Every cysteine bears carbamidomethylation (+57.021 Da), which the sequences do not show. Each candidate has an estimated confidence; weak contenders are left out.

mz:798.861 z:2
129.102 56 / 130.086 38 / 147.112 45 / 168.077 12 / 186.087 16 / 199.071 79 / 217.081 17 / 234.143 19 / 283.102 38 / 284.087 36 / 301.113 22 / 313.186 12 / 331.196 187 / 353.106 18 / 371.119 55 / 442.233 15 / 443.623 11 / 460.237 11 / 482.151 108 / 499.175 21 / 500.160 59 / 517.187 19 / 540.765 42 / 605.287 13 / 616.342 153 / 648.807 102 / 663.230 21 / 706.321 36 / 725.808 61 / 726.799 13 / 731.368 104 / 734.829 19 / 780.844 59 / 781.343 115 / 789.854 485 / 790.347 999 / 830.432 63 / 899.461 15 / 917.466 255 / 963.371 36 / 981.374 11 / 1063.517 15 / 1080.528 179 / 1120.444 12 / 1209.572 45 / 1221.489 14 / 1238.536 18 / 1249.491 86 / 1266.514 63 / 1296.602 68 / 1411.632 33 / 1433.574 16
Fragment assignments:
129.102  y1-H2O
130.086  y1-NH3
147.112  y1
168.077  b2-H2O
186.087  b2
199.071  SE-H2O internal
217.081  SE internal
234.143  y2
283.102  b3-H2O
284.087  b3-NH3
301.113  b3
313.186  y3-H2O
331.196  y3
371.119  b4-NH3
442.233  y4-H2O
460.237  y4
499.175  b5-H2O
500.160  b5-NH3
517.187  b5
540.765  y9 2+
605.287  y10 2+
616.342  y5
648.807  y11 2+
663.230  b6-NH3
706.321  y12 2+
725.808  b13 2+
731.368  y6
734.829  y13 2+
789.854  precursor-H2O 2+
790.347  precursor-NH3 2+
830.432  y7
899.461  y8-H2O
917.466  y8
963.371  b9-H2O
981.374  b9
1080.528  y9
1120.444  b10-NH3
1209.572  y10
1249.491  b11-NH3
1266.514  b11
1296.602  y11
1411.632  y12
1433.574  b13-NH3
Proposed peptide: QGDSEYSVDREPSK - 0.99
PTMs: none
Theoretical neutral mass: 1595.7063 Da
Cleavages seen: 13 of 13
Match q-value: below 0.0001
Protein match: ethanolamine-phosphate cytidylyltransferase (100117898, A0A7M7G492)
Position in protein: 148-161
Measured neutral mass: 1595.707 Da

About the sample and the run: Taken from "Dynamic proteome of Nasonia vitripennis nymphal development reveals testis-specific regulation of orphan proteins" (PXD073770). Sample species: Nasonia vitripennis. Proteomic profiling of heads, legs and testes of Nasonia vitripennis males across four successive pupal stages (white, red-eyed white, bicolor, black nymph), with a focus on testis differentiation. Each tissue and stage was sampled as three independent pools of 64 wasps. Proteolytic enzyme: trypsin. Tandem mass spectra were obtained on Q Exactive HF.